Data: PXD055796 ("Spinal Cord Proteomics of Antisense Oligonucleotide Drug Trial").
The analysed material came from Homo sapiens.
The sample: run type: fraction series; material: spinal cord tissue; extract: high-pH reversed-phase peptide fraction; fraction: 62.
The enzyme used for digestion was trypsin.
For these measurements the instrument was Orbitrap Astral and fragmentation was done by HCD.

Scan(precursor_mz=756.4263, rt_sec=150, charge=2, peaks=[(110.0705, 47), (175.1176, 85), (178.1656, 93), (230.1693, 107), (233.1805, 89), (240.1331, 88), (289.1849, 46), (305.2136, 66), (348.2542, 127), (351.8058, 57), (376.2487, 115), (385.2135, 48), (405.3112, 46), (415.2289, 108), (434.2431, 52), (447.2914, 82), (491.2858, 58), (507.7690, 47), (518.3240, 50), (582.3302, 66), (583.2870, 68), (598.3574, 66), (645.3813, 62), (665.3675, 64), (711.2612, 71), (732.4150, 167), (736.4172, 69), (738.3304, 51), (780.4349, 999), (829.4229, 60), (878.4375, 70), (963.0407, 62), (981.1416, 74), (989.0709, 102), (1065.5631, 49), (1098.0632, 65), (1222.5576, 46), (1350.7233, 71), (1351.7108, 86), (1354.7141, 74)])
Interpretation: (tmtpro)-AAAVDPTPAAPAR
Confidence in the match: confident, 99%
Alternatives: -
Error: -3.2 ppm | Bonds covered: 6 of 12 | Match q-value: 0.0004 | Protein: Alpha-tubulin N-acetyltransferase 1 (ATAT1, Q5SQI0) | Position in protein: 209-221 | Species: Homo sapiens | Order not fixed by the main ion series: V4-D5, P6-T7, P8-A12
Annotation: y1 (175.1176), internal PAA (240.1331), whole tag (305.2136), a1 (348.2542), b1 (376.2487), b2 (447.2914), b3 (518.3240), y6 (582.3302), y7-H2O (665.3675), b5 (732.4150), y8 (780.4349), y9-NH3 (878.4375), y11 (1065.5631)